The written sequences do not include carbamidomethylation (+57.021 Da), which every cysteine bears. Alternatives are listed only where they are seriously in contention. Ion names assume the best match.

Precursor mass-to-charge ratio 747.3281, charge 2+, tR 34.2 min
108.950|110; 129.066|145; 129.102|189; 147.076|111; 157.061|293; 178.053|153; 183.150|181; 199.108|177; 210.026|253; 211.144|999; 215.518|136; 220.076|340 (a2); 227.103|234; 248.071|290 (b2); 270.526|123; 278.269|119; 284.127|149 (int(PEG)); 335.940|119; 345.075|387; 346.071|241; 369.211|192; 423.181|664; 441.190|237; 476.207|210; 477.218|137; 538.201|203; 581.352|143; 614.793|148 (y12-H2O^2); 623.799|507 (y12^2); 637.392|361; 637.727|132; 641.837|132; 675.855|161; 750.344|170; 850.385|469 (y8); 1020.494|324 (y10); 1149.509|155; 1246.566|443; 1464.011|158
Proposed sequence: CSPEGLTSTEGEAR
Conf.: weak
Measured neutral mass: 1492.642 Da

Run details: Sample species: Marchantia polymorpha. Peptides were generated by digestion with trypsin. Note that the data were acquired on Q Exactive with HCD fragmentation.